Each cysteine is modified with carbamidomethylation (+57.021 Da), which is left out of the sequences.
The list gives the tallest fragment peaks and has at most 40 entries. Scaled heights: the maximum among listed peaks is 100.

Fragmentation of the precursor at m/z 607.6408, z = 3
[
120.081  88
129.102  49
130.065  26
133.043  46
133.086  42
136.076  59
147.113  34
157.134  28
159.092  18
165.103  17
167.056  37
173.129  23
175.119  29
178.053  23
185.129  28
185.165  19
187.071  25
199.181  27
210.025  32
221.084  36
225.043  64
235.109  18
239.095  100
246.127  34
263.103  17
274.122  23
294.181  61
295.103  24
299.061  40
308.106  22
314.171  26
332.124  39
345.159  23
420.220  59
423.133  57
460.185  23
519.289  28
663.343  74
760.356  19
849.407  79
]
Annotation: 157.134 -> a(2) | 175.119 -> y(1) | 185.129 -> b(2) | 420.220 -> y(4) | 519.289 -> y(5) | 663.343 -> y(7) | 760.356 -> b(7) | 849.407 -> y(9)
Best hit: LASMIEDVLGEGSVSASR, probable
Mods: none; Elemental formula: C75H129N21O29S; Calculated monoisotopic mass: 1819.8986 Da; Bond coverage: 7 of 17; From protein: Eukaryotic translation initiation factor 4E transporter (EIF4ENIF1, Q9NRA8); Location: 319-336; Species: Homo sapiens; Observed mass: 1819.901 Da; Specificity: one end was not made by the enzyme

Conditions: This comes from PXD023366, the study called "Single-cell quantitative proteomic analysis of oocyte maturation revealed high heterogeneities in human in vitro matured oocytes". The sample was obtained from Homo sapiens. Experimental condition: material: oocyte (single cell); time: germinal vesicle stage; treatment: none (immature). Protease used: trypsin. For these measurements the instrument was Q Exactive HF and fragmentation was done by HCD.